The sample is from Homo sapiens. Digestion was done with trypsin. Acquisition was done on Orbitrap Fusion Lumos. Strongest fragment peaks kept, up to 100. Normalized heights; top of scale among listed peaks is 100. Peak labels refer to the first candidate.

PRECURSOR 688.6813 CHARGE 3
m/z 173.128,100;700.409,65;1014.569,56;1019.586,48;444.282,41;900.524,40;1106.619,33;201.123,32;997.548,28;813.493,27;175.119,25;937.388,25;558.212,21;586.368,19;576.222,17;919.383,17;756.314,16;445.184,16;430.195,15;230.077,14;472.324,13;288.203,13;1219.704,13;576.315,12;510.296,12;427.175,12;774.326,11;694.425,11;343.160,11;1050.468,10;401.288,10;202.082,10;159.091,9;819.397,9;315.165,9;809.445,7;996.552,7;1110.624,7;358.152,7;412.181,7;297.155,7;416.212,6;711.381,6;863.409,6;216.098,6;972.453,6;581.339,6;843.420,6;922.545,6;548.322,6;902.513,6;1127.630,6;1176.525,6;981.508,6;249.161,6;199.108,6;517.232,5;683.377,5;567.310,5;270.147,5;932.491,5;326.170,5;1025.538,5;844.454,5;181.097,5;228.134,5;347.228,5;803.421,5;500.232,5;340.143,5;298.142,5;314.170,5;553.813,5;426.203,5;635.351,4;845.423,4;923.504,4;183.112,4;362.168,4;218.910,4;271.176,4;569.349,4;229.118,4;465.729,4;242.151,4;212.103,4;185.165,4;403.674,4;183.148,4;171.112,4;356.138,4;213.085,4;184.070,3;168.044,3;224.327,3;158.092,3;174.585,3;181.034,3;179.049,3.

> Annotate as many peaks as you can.
y1+ +R 175.119, y2+ +L 288.203, y3+ +I 401.288, y4+ +A 472.324, y5+ +N 586.368, y6+ +N 700.409, y7+ +L 813.493, y8+ +S 900.524, y9+ +N 1014.569, b3+ +GYH 358.152, b4+ +S 445.184, b5+ +M 576.222, b7+ +PT 774.326, b8+ +Y 937.388, b9+ +L 1050.468, y1-NH3+ 158.092, y2-NH3+ 271.176, y6-NH3+ 683.377, y9-H2O+ 996.552, y9-NH3+ 997.548, y10-NH3+ 1110.624, b3-H2O+ 340.143, b4-H2O+ 427.175, b5-H2O+ 558.212, b7-H2O+ 756.314, b8-H2O+ 919.383, internal-PT-CO 171.112, internal-PT-H2O 181.097, internal-NS-H2O 184.070, internal-PT 199.108, internal-NS 202.082, internal-LN 228.134, internal-HSM 356.138, internal-PTY 362.168

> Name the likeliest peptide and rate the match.
GYHSMPTYLNSLNNAILR
Match probability: 99%
Probably co-isolated: TVNDLSSQLSPLDLHPSLK, charge 3, m/z 688.70; its peaks: b2+ 201.123, b3+ 315.165, y3+ 347.228, b4+ 430.195, y4+ 444.282, y5+ 581.339, y6+ 694.425, y9+ 1019.586, y10+ 1106.619, y11+ 1219.704